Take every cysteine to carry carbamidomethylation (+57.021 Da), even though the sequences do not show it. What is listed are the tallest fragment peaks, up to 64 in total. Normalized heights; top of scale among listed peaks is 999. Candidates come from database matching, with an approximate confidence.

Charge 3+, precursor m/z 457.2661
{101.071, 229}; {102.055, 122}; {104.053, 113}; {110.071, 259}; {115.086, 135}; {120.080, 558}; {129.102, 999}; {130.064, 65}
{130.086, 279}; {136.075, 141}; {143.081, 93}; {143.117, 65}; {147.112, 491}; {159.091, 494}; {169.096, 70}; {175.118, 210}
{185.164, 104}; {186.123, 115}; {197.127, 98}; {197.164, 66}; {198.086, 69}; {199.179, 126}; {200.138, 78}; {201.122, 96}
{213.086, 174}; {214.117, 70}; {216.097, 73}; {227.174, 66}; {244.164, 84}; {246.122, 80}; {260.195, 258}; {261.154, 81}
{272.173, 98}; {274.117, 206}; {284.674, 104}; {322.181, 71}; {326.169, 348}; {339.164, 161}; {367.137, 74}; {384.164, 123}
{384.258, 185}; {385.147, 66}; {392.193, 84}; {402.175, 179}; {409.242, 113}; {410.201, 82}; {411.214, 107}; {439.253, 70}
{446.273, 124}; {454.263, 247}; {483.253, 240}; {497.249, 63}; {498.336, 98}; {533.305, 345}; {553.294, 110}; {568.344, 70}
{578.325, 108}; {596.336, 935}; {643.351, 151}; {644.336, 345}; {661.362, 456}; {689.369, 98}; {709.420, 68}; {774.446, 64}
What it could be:
* AAKPDLIQSWIK, probability 0.99
Formula: C64H104N16O17
Precursor error: -0.0 ppm
Explained intensity: 67%
Backbone bonds with an ion: 8 of 11
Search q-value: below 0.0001
Organism: Sparus aurata
Peak identities: 129.10 y_1-18, 596.34 b_6, 159.09 imm. W, 147.11 y_1, 661.36 y_5, 326.17 int. PDL, 533.31 y_4, 644.34 y_5-17, 130.09 y_1-17, 260.20 y_2, 454.26 int. KPDL, 483.25 b_5, 101.07 imm. Q, 274.12 int. SW, 402.18 int. QSW, 213.09 int. PD, 643.35 y_5-18, 115.09 a_2, 199.18 int. LI-28, 446.27 y_3, 384.16 int. QSW-18, 578.33 b_6-18, 143.08 b_2, 246.12 int. SW-28, 200.14 int. AK, 216.10 int. QS, 322.18 y_5-18^2+, 568.34 a_6, 439.25 int. PDLI, 198.09 int. QS-18, 709.42 b_7, 227.17 int. LI, 774.45 y_6

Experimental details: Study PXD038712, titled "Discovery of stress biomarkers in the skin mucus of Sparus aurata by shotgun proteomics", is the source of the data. The sample derives from Sparus aurata. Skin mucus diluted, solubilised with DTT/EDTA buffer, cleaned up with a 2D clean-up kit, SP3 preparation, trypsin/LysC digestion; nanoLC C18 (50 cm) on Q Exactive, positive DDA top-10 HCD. Conditions of this sample: material: skin mucus; treatment: hypoxia. Protease: trypsin. Instrument for these spectra: Q Exactive.